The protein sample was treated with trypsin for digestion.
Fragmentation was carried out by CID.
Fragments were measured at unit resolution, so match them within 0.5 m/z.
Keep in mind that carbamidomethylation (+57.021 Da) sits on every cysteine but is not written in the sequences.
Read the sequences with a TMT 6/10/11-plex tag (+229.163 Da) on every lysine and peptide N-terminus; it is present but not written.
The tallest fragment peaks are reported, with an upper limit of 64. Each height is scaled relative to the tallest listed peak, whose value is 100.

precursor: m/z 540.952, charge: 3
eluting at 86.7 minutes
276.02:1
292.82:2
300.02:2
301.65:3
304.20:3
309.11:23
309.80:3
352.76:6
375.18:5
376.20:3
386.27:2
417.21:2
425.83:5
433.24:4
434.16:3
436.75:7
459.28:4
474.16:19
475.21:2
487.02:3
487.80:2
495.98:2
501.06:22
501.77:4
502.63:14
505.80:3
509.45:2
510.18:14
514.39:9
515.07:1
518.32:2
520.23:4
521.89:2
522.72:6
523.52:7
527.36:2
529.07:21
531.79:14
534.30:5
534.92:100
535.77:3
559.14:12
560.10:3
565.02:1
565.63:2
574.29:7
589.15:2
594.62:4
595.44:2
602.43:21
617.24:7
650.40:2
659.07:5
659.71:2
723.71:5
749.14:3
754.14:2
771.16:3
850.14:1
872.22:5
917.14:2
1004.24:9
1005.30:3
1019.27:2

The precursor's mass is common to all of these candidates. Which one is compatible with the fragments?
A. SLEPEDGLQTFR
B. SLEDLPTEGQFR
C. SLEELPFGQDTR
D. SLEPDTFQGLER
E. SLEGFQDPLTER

D, i.e. SLEPDTFQGLER. b and y ions with a match: 3 for A, 3 for B, 4 for C, 14 for D and 5 for E.

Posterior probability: 0.99
Peak identities:
304.20	y2
375.18	y6^2+
425.83	y7^2+
436.75	b6^2+
474.16	y4
475.21	y4 iso1
501.06	b7-H2O^2+
510.18	b7^2+
531.79	y9^2+
534.92	p-H2O^3+
559.14	b3
560.10	b3 iso1
574.29	b8^2+
602.43	y5 or b9^2+
723.71	b11^2+
749.14	y6
771.16	b5
872.22	b6